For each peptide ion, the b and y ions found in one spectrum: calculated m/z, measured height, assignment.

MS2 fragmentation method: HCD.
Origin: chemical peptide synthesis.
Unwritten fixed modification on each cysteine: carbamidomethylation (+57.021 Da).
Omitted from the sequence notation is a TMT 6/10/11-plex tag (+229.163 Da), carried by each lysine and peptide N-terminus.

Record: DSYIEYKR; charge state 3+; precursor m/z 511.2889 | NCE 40
	175.119 / 85 <y1>
	266.692 / 3 <y2++>
	345.197 / 32 <b1>
	348.224 / 37 <y3++>
	412.745 / 4 <y4++>
	432.229 / 60 <b2>
	469.287 / 7 <y5++>
	532.377 / 3 <y2>
	550.819 / 8 <y6++>
	594.335 / 49 <y7++>
	595.292 / 100 <b3>
	695.440 / 5 <y3>
	708.377 / 36 <b4>
	824.483 / 11 <y4>
	837.419 / 43 <b5>
	937.567 / 8 <y5>
	1000.482 / 10 <b6>
	1100.630 / 2 <y6>

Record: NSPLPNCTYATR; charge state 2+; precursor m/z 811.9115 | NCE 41
	175.119 / 72 <y1>
	276.167 / 12 <y2>
	344.213 / 86 <b1>
	347.204 / 11 <y3>
	431.245 / 63 <b2>
	510.267 / 18 <y4>
	528.298 / 10 <b3>
	611.315 / 9 <y5>
	641.382 / 100 <b4>
	771.345 / 10 <y6>
	852.478 / 15 <b6>
	885.388 / 6 <y7>
	982.441 / 54 <y8>
	1095.525 / 10 <y9>
	1113.556 / 4 <b8>
	1192.578 / 39 <y10>
	1279.610 / 14 <y11>

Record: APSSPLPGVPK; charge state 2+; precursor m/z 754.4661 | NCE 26
	301.207 / 62 <b1>
	363.739 / 4 <y5++>
	376.276 / 3 <y1>
	398.260 / 2 <b2>
	468.808 / 1 <y7++>
	473.328 / 100 <y2>
	485.292 / 5 <b3>
	512.324 / 2 <y8++>
	572.324 / 22 <b4>
	604.366 / 28 <y10++>
	629.418 / 3 <y4>
	726.471 / 57 <y5>
	782.461 / 34 <b6>
	839.555 / 2 <y6>
	936.608 / 17 <y7>
	1023.640 / 3 <y8>
	1035.604 / 38 <b9>
	1110.672 / 1 <y9>
	1207.725 / 30 <y10>

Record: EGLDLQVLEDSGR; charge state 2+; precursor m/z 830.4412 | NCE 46
	175.119 / 37 <y1>
	232.140 / 7 <y2>
	319.172 / 75 <y3>
	359.213 / 23 <b1>
	416.234 / 21 <b2>
	434.199 / 11 <y4>
	529.318 / 13 <b3>
	563.242 / 3 <y5>
	644.345 / 100 <b4>
	676.326 / 4 <y6>
	757.429 / 17 <b5>
	885.488 / 20 <b6>
	903.453 / 1 <y8>
	984.556 / 3 <b7>
	1016.537 / 8 <y9>
	1301.670 / 1 <y12>

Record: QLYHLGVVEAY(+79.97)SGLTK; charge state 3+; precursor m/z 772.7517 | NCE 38
	358.229 / 8 <b1>
	376.276 / 52 <y1>
	386.221 / 69 <b4++>
	442.763 / 24 <b5++>
	471.274 / 100 <b6++>
	477.323 / 36 <y2>
	520.808 / 42 <b7++>
	570.342 / 16 <b8++>
	590.407 / 9 <y3>
	634.376 / 54 <b3>
	634.864 / 22 <b9++>
	647.429 / 24 <y4>
	670.382 / 9 <b10++>
	734.461 / 36 <y5>
	771.435 / 28 <b4>
	791.897 / 2 <b11++>
	884.519 / 6 <b5>
	941.541 / 7 <b6>
	977.491 / 12 <y6>
	1040.609 / 7 <b7>
	1048.528 / 14 <y7>
	1177.570 / 4 <y8>
	1276.639 / 5 <y9>

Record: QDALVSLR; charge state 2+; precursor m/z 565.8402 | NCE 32
	175.119 / 100 <y1>
	288.203 / 7 <y2>
	375.235 / 9 <y3>
	473.256 / 91 <b2>
	544.293 / 33 <b3>
	587.388 / 8 <y5>
	657.377 / 69 <b4>
	658.425 / 93 <y6>
	756.445 / 56 <b5>
	773.452 / 33 <y7>
	843.477 / 43 <b6>
	956.561 / 16 <b7>

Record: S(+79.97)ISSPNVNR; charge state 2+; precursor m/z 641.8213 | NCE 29
	175.119 / 62 <y1>
	289.162 / 19 <y2>
	388.230 / 10 <y3>
	397.169 / 81 <b1>
	502.273 / 3 <y4>
	510.253 / 5 <b2>
	597.285 / 14 <b3>
	599.326 / 100 <y5>
	684.317 / 17 <b4>
	686.358 / 46 <y6>
	773.390 / 51 <y7>
	886.474 / 59 <y8>
	895.412 / 11 <b6>
	1108.524 / 9 <b8>

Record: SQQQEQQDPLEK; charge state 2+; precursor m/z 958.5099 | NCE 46
	317.202 / 100 <b1>
	376.276 / 82 <y1>
	445.261 / 88 <b2>
	505.318 / 47 <y2>
	573.319 / 73 <b3>
	618.402 / 18 <y3>
	701.378 / 47 <b4>
	715.455 / 90 <y4>
	830.421 / 36 <b5>
	958.479 / 20 <b6>
	1086.538 / 4 <b7>
	1201.565 / 7 <b8>

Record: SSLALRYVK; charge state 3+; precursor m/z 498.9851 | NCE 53
	317.202 / 33 <b1>
	376.276 / 53 <y1>
	404.234 / 100 <b2>
	429.274 / 6 <b6++>
	475.344 / 23 <y2>
	517.318 / 80 <b3>
	588.355 / 59 <b4>
	638.407 / 13 <y3>
	701.440 / 10 <b5>

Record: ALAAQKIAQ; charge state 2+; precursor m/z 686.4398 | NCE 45
	301.207 / 100 <b1>
	414.291 / 72 <b2>
	485.328 / 75 <b3>
	521.345 / 16 <b6++>
	556.366 / 47 <b4>
	684.424 / 33 <b5>
	688.456 / 13 <y4>
	816.514 / 6 <y5>
	887.551 / 13 <y6>
	958.588 / 10 <y7>

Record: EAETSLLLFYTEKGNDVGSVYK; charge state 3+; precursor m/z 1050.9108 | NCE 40
	359.213 / 72 <b1>
	376.276 / 100 <y1>
	430.250 / 38 <b2>
	539.339 / 52 <y2>
	559.292 / 62 <b3>
	638.407 / 16 <y3>
	660.340 / 43 <b4>
	725.440 / 10 <y4>
	747.372 / 85 <b5>
	762.943 / 5 <y10++>
	782.461 / 33 <y5>
	860.456 / 92 <b6>
	881.529 / 41 <y6>
	959.520 / 7 <y13++>
	973.540 / 83 <b7>
	996.556 / 13 <y7>
	1086.624 / 39 <b8>
	1110.599 / 7 <y8>
	1167.621 / 20 <y9>
	1233.693 / 13 <b9>

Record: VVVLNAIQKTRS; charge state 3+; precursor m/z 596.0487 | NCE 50
	106.050 / 2 <y1>
	262.151 / 7 <y2>
	329.239 / 90 <b1>
	363.199 / 8 <y3>
	428.307 / 100 <b2>
	481.303 / 1 <y6++>
	516.822 / 1 <y7++>
	527.375 / 89 <b3>
	573.843 / 1 <y8++>
	630.385 / 2 <y9++>
	640.460 / 29 <b4>
	679.919 / 1 <y10++>
	720.457 / 2 <y4>
	729.454 / 1 <y11++>
	754.502 / 22 <b5>
	825.540 / 8 <b6>
	848.515 / 4 <y5>
	938.624 / 2 <b7>
	961.599 / 2 <y6>
	1032.636 / 3 <y7>
	1146.679 / 6 <y8>
	1259.763 / 4 <y9>
	1358.832 / 2 <y10>
	1457.900 / 1 <y11>

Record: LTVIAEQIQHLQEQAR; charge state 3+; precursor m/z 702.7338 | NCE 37
	175.119 / 20 <y1>
	246.156 / 7 <y2>
	343.254 / 15 <b1>
	374.215 / 20 <y3>
	441.233 / 38 <y7++>
	444.302 / 21 <b2>
	503.257 / 21 <y4>
	505.262 / 3 <y8++>
	543.370 / 74 <b3>
	561.804 / 5 <y9++>
	625.834 / 3 <y10++>
	631.316 / 69 <y5>
	656.454 / 100 <b4>
	681.901 / 14 <b10++>
	690.355 / 3 <y11++>
	725.873 / 3 <y12++>
	727.492 / 80 <b5>
	738.443 / 7 <b11++>
	744.400 / 86 <y6>
	782.416 / 2 <y13++>
	802.472 / 6 <b12++>
	831.950 / 1 <y14++>
	856.534 / 71 <b6>
	866.993 / 5 <b13++>
	881.459 / 93 <y7>
	882.474 / 33 <y15++>
	931.023 / 3 <b14++>
	966.541 / 3 <b15++>
	984.593 / 65 <b7>
	1009.517 / 57 <y8>
	1097.677 / 18 <b8>
	1122.601 / 18 <y9>
	1225.735 / 14 <b9>
	1250.660 / 7 <y10>
	1379.703 / 4 <y11>
	1450.740 / 6 <y12>
	1563.824 / 2 <y13>